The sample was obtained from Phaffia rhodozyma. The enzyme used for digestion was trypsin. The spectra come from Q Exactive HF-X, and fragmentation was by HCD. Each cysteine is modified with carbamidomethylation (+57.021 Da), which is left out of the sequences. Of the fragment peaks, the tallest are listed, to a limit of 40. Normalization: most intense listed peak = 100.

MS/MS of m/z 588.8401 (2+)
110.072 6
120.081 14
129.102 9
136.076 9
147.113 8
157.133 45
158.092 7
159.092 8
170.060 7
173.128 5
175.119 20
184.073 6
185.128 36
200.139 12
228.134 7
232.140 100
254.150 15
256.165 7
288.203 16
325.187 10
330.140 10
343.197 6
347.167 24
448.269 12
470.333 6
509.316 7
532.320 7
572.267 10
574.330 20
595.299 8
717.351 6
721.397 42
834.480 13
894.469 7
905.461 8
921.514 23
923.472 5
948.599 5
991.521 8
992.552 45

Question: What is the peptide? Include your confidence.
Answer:
- AIASLFSQIAR	99%

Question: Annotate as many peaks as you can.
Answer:
m/z 175.12: y1
m/z 574.33: y5
m/z 721.40: y6
m/z 834.48: y7
m/z 921.51: y8
m/z 992.55: y9
m/z 185.13: b2
m/z 256.17: b3
m/z 343.20: b4
m/z 158.09: y1-NH3
m/z 325.19: b4-H2O
m/z 157.13: a2
m/z 120.08: immonium F

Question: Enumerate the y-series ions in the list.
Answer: y1, y5, y6, y7, y8 and y9.

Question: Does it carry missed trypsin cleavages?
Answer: It has none.

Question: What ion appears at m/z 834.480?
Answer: It is y7 at m/z 834.480: the last 7 residues (LFSQIAR), charge 1+.

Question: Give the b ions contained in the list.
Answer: b2, b3 and b4.